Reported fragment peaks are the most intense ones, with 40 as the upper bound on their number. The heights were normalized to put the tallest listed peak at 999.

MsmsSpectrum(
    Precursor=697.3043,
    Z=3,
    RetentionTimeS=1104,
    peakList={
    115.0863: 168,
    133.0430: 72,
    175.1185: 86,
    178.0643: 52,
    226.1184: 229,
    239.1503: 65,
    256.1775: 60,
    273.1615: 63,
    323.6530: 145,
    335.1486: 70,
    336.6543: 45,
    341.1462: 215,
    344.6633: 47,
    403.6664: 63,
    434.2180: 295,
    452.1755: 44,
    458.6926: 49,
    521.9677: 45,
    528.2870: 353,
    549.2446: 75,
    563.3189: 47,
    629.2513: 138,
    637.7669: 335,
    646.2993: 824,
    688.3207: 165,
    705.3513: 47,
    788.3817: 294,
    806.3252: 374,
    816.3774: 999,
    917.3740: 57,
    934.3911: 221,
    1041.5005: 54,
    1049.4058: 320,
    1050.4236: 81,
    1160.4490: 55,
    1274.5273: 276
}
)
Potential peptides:
1. VRSGQC(cam)QPQDQC(cam)PDVC(cam)R	high
Chemical formula: C80H132N30O30S3; Theoretical neutral mass: 2088.8888 Da; Error: +1.1 ppm; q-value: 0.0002; Neutral mass: 2088.891 Da
Identified fragments: b7 (816.3774), y5 (646.2993), y6 (806.3252), b5 (528.2870), y10++ (637.7669), y8 (1049.4058), y3 (434.2180), a7 (788.3817), y10 (1274.5273), internal-QP (226.1184), y7 (934.3911), internal-PQD (341.1462), b6 (688.3207), y5++ (323.6530), y10-NH3++ (629.2513), y1 (175.1185), y4 (549.2446), imm(C(cam)) (133.0430), y2 (335.1486), b2-NH3 (239.1503), y6++ (403.6664), b2 (256.1775), y7-NH3 (917.3740), y9-NH3 (1160.4490), b9 (1041.5005), y7-H2O++ (458.6926), b6++ (344.6633)

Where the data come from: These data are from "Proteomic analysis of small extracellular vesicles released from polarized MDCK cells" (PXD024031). This sample is of Canis lupus familiaris origin. Recorded for this sample: strain: MDCK; material: small extracellular vesicles (100,000 g pellet) from conditioned medium; medium: culture medium without fetal bovine serum. Digestion enzyme: trypsin. Mass spectrometer: Q Exactive.